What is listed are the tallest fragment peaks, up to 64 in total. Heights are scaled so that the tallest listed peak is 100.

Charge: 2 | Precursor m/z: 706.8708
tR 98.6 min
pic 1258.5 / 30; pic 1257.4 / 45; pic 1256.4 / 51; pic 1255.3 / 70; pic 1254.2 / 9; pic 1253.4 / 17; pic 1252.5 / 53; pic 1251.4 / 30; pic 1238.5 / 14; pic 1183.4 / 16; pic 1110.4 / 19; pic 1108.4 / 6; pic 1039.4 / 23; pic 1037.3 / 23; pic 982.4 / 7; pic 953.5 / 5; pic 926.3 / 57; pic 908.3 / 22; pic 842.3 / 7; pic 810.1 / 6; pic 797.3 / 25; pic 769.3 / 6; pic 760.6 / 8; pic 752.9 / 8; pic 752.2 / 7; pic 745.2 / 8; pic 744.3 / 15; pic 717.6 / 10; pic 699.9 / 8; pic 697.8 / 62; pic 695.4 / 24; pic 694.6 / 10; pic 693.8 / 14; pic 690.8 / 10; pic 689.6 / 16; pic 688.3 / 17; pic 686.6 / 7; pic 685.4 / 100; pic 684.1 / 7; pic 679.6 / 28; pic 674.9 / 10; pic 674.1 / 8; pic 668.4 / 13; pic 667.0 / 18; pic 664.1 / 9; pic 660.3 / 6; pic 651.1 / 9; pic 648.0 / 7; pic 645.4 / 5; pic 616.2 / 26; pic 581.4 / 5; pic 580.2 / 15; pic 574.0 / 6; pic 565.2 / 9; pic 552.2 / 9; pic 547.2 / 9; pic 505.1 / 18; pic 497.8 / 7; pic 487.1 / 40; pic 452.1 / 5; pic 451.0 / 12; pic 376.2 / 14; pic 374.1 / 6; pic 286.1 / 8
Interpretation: [TMTpro]-AQ[Deamidated]YEEIAQR
Certainty: 99%
Modifications: a TMTpro tag on the N-terminus and deamidation on Q2
Chemical formula: C55[13C]7H98N14[15N]2O21
Mass error: +0.2 ppm
Backbone bonds with an ion: 7 of 8
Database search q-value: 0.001
Precursor neutral mass: 1411.727 Da
Order taken from the database: Y3-E4
Identified fragments:
y2-NH3: 286.1
y3: 374.1
b1: 376.2
y4: 487.1
b2: 505.1
y5: 616.2
b3-NH3: 651.1
p-H2O^2+: 697.8
a4: 769.3
b4: 797.3
y7 or b5-H2O: 908.3
b5: 926.3
y8: 1037.3
b6: 1039.4
b7: 1110.4
b8: 1238.5

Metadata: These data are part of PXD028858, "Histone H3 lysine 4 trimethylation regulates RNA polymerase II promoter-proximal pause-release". Taxon: Mus musculus. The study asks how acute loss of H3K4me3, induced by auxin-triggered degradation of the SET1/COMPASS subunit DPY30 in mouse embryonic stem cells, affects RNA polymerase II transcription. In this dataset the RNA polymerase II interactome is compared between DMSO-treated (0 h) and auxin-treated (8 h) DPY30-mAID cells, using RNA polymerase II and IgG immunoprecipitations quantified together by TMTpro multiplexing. The sample: strain: E14 embryonic stem cells, DPY30-mAID; material: cells; extract: immunoprecipitate; mixed conditions: vehicle (DMSO) 0 h and auxin 8 h; anti-RNA polymerase II and IgG control pull-downs. The proteins underwent trypsin digestion. MS instrument: Orbitrap Fusion Lumos | fragmentation: CID. Fragment tolerance: 0.5 m/z.